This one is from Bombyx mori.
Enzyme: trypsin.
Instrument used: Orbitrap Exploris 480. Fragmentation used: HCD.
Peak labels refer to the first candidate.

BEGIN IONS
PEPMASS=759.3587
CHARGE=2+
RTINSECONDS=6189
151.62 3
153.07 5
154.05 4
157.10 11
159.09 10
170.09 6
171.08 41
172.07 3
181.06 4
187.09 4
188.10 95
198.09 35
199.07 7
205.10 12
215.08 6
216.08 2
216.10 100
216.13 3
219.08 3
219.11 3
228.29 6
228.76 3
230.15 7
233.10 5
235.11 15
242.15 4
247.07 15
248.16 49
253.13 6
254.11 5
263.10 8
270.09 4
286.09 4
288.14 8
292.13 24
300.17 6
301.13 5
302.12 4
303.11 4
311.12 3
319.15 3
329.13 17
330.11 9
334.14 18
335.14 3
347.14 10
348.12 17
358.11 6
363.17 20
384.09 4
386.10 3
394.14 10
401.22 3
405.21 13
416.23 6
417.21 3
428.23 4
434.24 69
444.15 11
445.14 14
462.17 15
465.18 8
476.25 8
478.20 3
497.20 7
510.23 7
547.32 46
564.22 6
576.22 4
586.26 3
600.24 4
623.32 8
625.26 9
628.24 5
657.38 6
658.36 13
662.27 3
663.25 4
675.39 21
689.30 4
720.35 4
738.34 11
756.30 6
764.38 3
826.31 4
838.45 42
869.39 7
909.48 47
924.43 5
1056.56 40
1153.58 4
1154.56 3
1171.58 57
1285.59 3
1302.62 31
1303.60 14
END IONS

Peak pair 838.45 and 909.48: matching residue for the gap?
Measured gap 71.03 versus residue mass 71.04: a match to alanine (A).

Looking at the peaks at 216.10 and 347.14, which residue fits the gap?
Observed difference: 131.04. Matching residue: methionine (M). Residue mass: 131.04.

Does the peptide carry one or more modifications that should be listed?
No, none to report.

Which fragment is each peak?
- 248.16: y2 +TK
- 434.24: y3 +W
- 547.32: y4 +L
- 675.39: y5 +Q
- 838.45: y6 +Y
- 909.48: y7 +A
- 1056.56: y8 +F
- 1171.58: y9 +D
- 1302.62: y10 +M
- 216.10: b2 +NT
- 347.14: b3 +M
- 462.17: b4 +D
- 230.15: y2-H2O
- 416.23: y3-H2O
- 417.21: y3-NH3
- 657.38: y5-H2O
- 658.36: y5-NH3
- 1153.58: y9-H2O
- 1154.56: y9-NH3
- 1285.59: y10-NH3
- 198.09: b2-H2O
- 199.07: b2-NH3
- 329.13: b3-H2O
- 330.11: b3-NH3
- 444.15: b4-H2O
- 445.14: b4-NH3
- 662.27: b6-H2O
- 663.25: b6-NH3
- 826.31: b7-NH3
- 188.10: a2
- 319.15: a3
- 205.10: internal TM-CO
- 215.08: internal TM-H2O
- 219.08: internal MD-CO
- 219.11: internal FA
- 233.10: internal TM
- 235.11: internal AY
- 242.15: internal QL
- 247.07: internal MD
- 263.10: internal DF
- 288.14: internal WT
- 292.13: internal YQ
- 300.17: internal LW
- 334.14: internal DFA
- 348.12: internal TMD
- 363.17: internal AYQ
- 394.14: internal MDF
- 401.22: internal LWT
- 405.21: internal YQL
- 465.18: internal MDFA
- 476.25: internal AYQL
- 497.20: internal DFAY
- 510.23: internal FAYQ
- 159.09: imm(W)

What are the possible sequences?
#1 NTMDFAYQLWTK, very high

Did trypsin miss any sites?
Count: 0.

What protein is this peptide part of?
Low molecular mass lipoprotein PBMHP-6 (P09334), residues 75 to 86 (not unique: other genes encoding it, 2).

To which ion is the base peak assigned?
The peak at m/z 216.10 comes from b2, that is, the first 2 residues (NT), charge 1+.